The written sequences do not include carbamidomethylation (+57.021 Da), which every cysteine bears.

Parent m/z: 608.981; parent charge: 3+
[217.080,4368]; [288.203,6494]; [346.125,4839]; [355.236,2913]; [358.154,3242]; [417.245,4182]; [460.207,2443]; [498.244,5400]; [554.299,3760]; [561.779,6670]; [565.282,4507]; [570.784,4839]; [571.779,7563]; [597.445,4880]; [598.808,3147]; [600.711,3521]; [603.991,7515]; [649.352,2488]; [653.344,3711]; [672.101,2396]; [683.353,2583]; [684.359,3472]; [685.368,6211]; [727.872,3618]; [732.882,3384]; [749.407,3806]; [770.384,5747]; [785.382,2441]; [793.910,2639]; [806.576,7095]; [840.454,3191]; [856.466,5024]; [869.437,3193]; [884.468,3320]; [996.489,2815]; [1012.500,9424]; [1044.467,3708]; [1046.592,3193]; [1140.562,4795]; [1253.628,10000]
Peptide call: LTDEIIQEISEHEIR
Estimated confidence: 99%
Modifications: none
Calculated monoisotopic mass: 1823.9265 Da
Backbone bonds with an ion: 8 of 14
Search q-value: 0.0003
Observed mass: 1823.921 Da
Order not shown by the fragments: L1-I5, E8-I9, I14-R15
Assigned peaks: 288.20: y2 | 346.13: int(TDE) | 355.24: int(IIQ) | 417.25: y3 | 498.24: y8-NH3++ | 554.30: y4 | 561.78: y9-H2O++ | 570.78: y9++ | 683.35: y5 | 685.37: b6 | 770.38: y6 | 1012.50: y8 | 1140.56: y9 | 1253.63: y10

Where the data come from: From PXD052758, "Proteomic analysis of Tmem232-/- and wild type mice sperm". In terms of species, the sample is from Mus musculus. Conditions of this sample: material: sperm from caudal epididymis; time: 8 weeks old; multiplexed genotypes: Tmem232 knockout and wild type. Proteins were subjected to digestion with trypsin. The instrument in this experiment was timsTOF Pro. These are deconvoluted peaks, so an ion of higher charge, the precursor included, can appear at its 1+ m/z.